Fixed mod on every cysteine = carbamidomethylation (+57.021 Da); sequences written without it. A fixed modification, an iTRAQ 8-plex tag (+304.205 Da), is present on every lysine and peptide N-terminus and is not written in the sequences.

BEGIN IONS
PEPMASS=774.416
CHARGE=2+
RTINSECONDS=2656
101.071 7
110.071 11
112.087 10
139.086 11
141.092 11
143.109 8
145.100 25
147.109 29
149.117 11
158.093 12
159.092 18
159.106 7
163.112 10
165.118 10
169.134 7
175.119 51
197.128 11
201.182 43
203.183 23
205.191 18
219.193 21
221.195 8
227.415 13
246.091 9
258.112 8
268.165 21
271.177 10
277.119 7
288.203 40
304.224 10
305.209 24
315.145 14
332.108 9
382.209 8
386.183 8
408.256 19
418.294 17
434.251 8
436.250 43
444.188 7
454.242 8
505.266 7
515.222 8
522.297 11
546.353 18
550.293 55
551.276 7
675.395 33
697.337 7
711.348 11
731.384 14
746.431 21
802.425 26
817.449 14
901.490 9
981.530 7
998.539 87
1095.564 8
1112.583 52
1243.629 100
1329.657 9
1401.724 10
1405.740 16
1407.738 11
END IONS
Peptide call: MNPVAWQEIR
Conf.: confident, 99%
Lower-ranked matches: none in contention
PTMs: only the fixed ones | Chemical formula: C62[13C]7H110N19[15N]O18S | Calculated mass: 1546.8233 Da | Cleavages seen: 7 of 9 | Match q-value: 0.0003 | Measured neutral mass: 1546.817 Da
Peak assignments: 101.071: imm. Q | 112.087: imm. R-NH3 | 158.093: y1-NH3 | 159.092: imm. W | 169.134: int PV-CO | 175.119: y1 | 197.128: int PV | 268.165: int PVA | 271.177: y2-NH3 | 288.203: y2 | 315.145: int WQ | 382.209: int NPVA | 386.183: int AWQ | 408.256: a1 | 436.250: b1 | 444.188: int WQE | 454.242: int PVAW | 515.222: int AWQE | 522.297: a2 | 550.293: b2 | 711.348: int PVAWQE | 731.384: y5 | 746.431: b4 | 802.425: y6 | 817.449: b5 | 901.490: y7 | 981.530: y8-NH3 | 998.539: y8 | 1095.564: y9-NH3 | 1112.583: y9 | 1243.629: b8-NH3

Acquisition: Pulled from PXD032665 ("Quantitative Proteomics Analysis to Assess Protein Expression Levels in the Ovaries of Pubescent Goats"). Sample from Capra hircus. Recorded for this sample: strain: Anhui white goat; material: ovary; itraq mix: prepubertal and pubertal ovaries. Enzymatic digestion was performed using trypsin. Data were collected on Q Exactive HF.